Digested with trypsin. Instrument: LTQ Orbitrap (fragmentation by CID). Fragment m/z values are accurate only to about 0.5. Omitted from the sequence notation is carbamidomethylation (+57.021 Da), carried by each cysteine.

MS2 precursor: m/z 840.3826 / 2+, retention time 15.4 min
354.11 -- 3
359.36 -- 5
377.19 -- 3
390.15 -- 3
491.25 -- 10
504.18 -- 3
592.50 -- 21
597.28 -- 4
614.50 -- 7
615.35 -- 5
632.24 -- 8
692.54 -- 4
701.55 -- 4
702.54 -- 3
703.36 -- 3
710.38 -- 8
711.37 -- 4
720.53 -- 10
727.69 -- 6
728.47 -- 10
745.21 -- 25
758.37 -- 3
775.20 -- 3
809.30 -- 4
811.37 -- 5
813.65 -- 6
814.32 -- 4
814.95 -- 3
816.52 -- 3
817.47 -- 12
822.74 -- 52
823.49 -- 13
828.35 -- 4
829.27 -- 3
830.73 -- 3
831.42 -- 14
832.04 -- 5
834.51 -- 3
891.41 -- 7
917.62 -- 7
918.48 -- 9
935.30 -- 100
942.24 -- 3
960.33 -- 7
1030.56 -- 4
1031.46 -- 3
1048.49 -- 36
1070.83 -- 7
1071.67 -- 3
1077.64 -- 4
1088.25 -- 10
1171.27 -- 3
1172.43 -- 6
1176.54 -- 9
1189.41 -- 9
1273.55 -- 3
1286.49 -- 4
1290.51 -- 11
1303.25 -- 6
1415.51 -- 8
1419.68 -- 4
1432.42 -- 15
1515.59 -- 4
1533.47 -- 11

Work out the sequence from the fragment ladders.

The precursor ion at m/z 840.3826 carries charge 2+, so its neutral mass is 1678.751 Da.

Starting from water plus a proton (19.018), the y series reads from the C-terminus:
y? 377.19: +358.17 = residues left unassigned
y? 491.25: +114.06 = N
y? 720.53: +229.28 = a gap consistent with D + N, or K/Q + T
y? 935.30: +214.77 = a gap consistent with K/Q + S, or N + T
y? 1048.49: +113.19 = L/I
y? 1176.54: +128.05 = K/Q
y? 1290.51: +113.97 = N
y? 1419.68: +129.17 = E
From the final y ion to the whole peptide (MH+): 260.08 = a gap consistent with E + M, or F + L/I, or L/I + M(+15.99), or P + Y

The b series is read from the N-terminus and starts from a proton (1.007):
b? 390.15: +389.14 = residues left unassigned
b? 504.18: +114.03 = N
b? 632.24: +128.06 = K/Q
b? 745.21: +112.97 = L/I
b? 960.33: +215.12 = a gap consistent with K/Q + S, or N + T
b? 1088.25: +127.92 = K/Q
b? 1189.41: +101.16 = T
b? 1432.42: +243.01 = a gap consistent with D + K/Q, or E + N, or G + W, or R + S
b? 1533.47: +101.05 = T
The last b ion falls 128.28 short of MH+ minus water, which corresponds to K/Q

The complement of y 377.19 lies 128.84 from b 1432.42: E

These singly charged ions give only part of the sequence: <260.08>EN(K/Q)L<215.12>(K/Q)TNET(K/Q). L stands for leucine or isoleucine, which have the same mass.

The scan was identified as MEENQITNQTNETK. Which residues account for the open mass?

Gap 260.08 -> ME (260.083)
Gap 215.12 -> TN (215.091)
Whole peptide: calculated 1678.747 Da, measured 1678.751.

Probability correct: 99%
Peak identities: y3 at 377.19 | y4 at 491.25 | y6 at 720.53 | y8 at 935.30 | y9 at 1048.49 | y10 at 1176.54 | y11 at 1290.51 | y12 at 1419.68 | y12 2+ at 710.38 | b3 at 390.15 | b4 at 504.18 | b5 at 632.24 | b6 at 745.21 | b8 at 960.33 | b9 at 1088.25 | b10 at 1189.41 | b12 at 1432.42 | b13 at 1533.47 | y9-H2O at 1030.56 | y11-NH3 at 1273.55 | b7-H2O at 828.35 | b8-H2O at 942.24 | b10-H2O at 1171.27 | b10-NH3 at 1172.43 | b11-NH3 at 1286.49 | b12-NH3 at 1415.51 | b13-H2O at 1515.59 | precursor-H2O 2+ at 831.42